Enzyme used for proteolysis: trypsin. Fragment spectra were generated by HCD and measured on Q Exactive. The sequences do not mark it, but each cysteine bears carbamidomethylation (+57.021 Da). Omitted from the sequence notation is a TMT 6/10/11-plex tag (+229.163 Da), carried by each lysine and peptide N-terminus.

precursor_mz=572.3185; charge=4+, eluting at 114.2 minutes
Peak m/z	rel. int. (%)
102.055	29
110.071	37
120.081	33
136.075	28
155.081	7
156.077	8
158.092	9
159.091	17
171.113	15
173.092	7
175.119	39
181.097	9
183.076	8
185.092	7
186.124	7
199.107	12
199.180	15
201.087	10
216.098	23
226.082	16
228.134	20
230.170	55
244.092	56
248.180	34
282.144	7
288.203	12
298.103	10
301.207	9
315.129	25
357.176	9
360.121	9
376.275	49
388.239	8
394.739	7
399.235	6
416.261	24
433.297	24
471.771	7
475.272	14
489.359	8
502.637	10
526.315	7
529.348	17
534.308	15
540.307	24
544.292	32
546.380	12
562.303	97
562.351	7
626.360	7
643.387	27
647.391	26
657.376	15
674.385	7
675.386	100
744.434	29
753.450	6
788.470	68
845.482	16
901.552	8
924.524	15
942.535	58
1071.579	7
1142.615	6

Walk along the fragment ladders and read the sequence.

The neutral mass calculated from the precursor m/z 572.3185 and charge 4+ is 2285.245 Da.

y-ion ladder, read starting at the C-terminus, from H2O plus a proton (19.018):
y1 175.119: +156.101 = R
y2 288.203: +113.084 = L/I
y3 416.261: +128.058 = Q
y4 529.348: +113.087 = L/I
y5 643.387: +114.039 = N
y6 744.434: +101.047 = T
y7 845.482: +101.048 = T
y8 942.535: +97.053 = P
y9 1071.579: +129.044 = E
y10 1142.615: +71.036 = A
Last y ion to whole peptide (MH+): 1143.64 = an unread stretch

In the b series, reading runs from the N-terminus and begins at a proton (1.007):
b1 301.207: +300.200 = A with the terminal +229.16
b2 388.239: +87.032 = S
b3 475.272: +87.033 = S
b4 562.303: +87.031 = S
b5 675.386: +113.083 = L/I
b6 788.470: +113.084 = L/I
b7 901.552: +113.082 = L/I

The complement of y 1142.615 lies 243.09 from b 901.552: possibly D + Q, or E + N, or G + W (order not shown)

From these steps alone: ASSSLLL[gap 243.09]AEPTTNLQLR. L is written for L/I.

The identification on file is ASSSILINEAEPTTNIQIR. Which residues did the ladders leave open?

243.09 Da is NE, whose residues add up to 243.086.
Calculated mass 2285.243 Da; observed 2285.245 Da.

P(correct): 99%
Fragment assignments:
102.055	immonium E
158.092	y1-NH3+
171.113	int. PT-CO
173.092	int. EA-CO
175.119	y1+
181.097	int. PT-H2O
183.076	int. EA-H2O
199.107	int. PT
201.087	int. EA
216.098	int. TN
226.082	int. NE-H2O
228.134	int. IN
230.170	whole tag
244.092	int. NE
288.203	y2+
301.207	b1+
315.129	int. NEA
357.176	int. INE
388.239	b2+
399.235	y3-NH3+
416.261	y3+
471.771	y8++
475.272	b3+
529.348	y4+
534.308	a4+
544.292	b4-H2O+
562.303	b4+
626.360	y5-NH3+
643.387	y5+
647.391	a5+
657.376	b5-H2O+
675.386	b5+
744.434	y6+
788.470	b6+
845.482	y7+
901.552	b7+
924.524	y8-H2O+
942.535	y8+
1071.579	y9+
1142.615	y10+